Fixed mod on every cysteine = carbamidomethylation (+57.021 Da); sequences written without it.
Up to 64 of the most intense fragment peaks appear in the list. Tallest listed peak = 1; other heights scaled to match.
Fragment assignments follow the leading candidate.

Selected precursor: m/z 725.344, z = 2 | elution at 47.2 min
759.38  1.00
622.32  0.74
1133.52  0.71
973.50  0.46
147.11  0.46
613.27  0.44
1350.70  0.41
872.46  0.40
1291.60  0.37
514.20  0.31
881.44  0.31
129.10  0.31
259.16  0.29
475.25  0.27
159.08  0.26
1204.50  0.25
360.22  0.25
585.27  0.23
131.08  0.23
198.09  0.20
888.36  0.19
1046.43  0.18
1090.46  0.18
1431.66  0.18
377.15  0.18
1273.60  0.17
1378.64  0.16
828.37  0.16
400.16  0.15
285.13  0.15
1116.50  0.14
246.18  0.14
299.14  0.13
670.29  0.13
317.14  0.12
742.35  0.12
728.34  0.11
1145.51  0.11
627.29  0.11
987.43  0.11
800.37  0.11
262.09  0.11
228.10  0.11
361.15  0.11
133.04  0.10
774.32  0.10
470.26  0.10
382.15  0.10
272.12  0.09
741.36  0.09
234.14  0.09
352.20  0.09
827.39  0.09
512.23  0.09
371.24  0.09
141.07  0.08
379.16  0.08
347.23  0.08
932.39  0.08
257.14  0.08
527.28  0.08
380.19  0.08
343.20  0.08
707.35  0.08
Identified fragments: 129.10 [y_1-H2O] | 131.08 [a_2] | 133.04 [C(cam) immonium] | 141.07 [b_2-H2O] | 147.11 [y_1] | 159.08 [b_2] | 198.09 [b_3-H2O] | 246.18 [y_2] | 257.14 [internal HF-CO] | 262.09 [internal TC] | 285.13 [internal HF] | 299.14 [b_4-H2O] | 317.14 [b_4] | 343.20 [y_3-NH3] | 352.20 [internal TLH] | 360.22 [y_3] | 377.15 [internal FDN] | 380.19 [y_6++] | 400.16 [internal HFD] | 475.25 [y_4] | 512.23 [internal CTLH] | 514.20 [internal HFDN] | 622.32 [y_5] | 741.36 [y_6-H2O] | 742.35 [y_6-NH3] | 759.38 [y_6] | 800.37 [a_8] | 828.37 [b_8] | 872.46 [y_7] | 973.50 [y_8] | 1090.46 [b_10] | 1204.50 [b_11] | 1273.60 [y_11-H2O] | 1291.60 [y_11] | 1378.64 [y_12]
Candidate peptides:
#1 ASGTCTLHFDNVK (confidence 0.99)
Modified residues: only the fixed ones; Molecular formula: C61H96N18O21S; Theoretical neutral mass: 1448.6718 Da; Bonds covered: 11 of 12; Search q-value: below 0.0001

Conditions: Digestion of the proteins employed trypsin. MS used: Orbitrap Fusion Lumos.